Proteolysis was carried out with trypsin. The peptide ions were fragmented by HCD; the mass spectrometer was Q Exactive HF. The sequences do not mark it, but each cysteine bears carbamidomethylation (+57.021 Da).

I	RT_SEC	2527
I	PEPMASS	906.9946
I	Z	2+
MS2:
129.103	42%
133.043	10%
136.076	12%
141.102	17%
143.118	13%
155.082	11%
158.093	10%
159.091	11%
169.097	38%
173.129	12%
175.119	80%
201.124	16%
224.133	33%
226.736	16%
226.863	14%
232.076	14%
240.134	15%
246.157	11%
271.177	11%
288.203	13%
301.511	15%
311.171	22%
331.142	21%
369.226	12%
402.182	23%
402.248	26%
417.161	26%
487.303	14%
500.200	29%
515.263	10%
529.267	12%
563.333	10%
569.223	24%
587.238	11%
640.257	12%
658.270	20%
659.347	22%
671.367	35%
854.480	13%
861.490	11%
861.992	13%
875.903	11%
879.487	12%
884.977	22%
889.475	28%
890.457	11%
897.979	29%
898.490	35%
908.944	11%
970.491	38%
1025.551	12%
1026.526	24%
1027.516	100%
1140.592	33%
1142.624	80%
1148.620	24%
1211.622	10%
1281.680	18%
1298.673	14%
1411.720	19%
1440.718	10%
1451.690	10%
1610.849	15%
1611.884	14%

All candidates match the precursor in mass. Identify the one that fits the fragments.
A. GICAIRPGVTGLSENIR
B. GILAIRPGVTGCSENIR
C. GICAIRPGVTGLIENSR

Pick A, GICAIRPGVTGLSENIR. The counts of b and y ions that match are 11 for A, 4 for B and 8 for C.

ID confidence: very high, 99%
Peak labels: y11 at 1142.624; y1 at 175.119; b6 at 671.367; precursor-NH3 2+ at 898.490; precursor-H2O 2+ at 897.979; y8 at 889.475; y3 at 402.248; b4 at 402.182; b3 at 331.142; b14 at 1411.720; y12-NH3 at 1281.680; a2 at 143.118; y2 at 288.203; b10 at 1025.551; y2-NH3 at 271.177; b5 at 515.263; y1-NH3 at 158.093; C(cam) immonium at 133.043